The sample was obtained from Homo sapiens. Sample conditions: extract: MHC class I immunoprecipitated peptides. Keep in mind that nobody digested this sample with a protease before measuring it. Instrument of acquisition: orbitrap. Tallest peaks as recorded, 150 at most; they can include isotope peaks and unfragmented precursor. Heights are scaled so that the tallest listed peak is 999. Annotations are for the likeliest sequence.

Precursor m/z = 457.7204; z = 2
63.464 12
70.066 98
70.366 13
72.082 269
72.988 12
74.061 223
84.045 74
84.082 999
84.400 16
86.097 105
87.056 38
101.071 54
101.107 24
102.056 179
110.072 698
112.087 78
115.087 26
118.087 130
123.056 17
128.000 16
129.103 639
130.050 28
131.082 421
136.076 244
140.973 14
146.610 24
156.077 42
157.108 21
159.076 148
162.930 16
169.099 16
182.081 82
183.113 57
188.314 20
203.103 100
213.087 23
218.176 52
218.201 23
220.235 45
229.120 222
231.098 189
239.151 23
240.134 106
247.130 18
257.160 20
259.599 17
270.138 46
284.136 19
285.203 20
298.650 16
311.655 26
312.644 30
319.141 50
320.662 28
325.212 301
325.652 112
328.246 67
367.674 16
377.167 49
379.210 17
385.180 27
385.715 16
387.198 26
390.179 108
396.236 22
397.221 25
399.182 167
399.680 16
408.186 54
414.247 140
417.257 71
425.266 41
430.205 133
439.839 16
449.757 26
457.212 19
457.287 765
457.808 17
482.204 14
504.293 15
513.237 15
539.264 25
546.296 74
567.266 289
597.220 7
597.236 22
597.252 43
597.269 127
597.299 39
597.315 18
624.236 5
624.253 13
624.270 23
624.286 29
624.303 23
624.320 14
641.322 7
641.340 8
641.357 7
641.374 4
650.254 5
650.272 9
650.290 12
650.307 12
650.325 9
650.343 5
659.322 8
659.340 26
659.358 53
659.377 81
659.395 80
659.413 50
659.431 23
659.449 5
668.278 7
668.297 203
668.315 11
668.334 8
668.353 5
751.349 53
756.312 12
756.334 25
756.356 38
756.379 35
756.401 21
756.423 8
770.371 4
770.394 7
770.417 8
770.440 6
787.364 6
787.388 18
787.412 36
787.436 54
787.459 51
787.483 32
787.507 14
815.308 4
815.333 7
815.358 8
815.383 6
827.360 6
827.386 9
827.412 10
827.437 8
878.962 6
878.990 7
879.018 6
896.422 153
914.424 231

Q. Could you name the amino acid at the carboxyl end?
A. V, valine.

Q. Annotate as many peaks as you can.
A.
- y1 +V, 118.087
- y2 +E, 247.130
- y5 +RHT, 641.340
- y7 +AD, 827.412
- b2 +SA, 159.076
- b4 +DR, 430.205
- b5 +H, 567.266
- b5^2+, 284.136
- b6 +T, 668.315
- b7^2+ +E, 399.182
- y2-H2O, 229.120
- y5-NH3, 624.320
- b6-H2O, 650.307
- b6-H2O^2+, 325.652
- b7-H2O^2+, 390.179
- a2, 131.082
- Imm-V, 72.082
- Imm-T, 74.061
- Imm-E-H2O, 84.045
- Imm-E, 102.056
- Imm-H, 110.072
- Imm-R-NH3, 112.087
- b7^2+ 13C, 399.680

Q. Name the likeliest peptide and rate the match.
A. SADRHTEV (prob. 0.90)

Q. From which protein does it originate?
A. Protein numb homolog (NUMB, P49757), residues 599 to 606.

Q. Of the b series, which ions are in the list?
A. b2, b4, b5, b6 and b7.

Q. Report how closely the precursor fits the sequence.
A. The theoretical value, m/z 457.7200, yields a relative error of +1.0 ppm.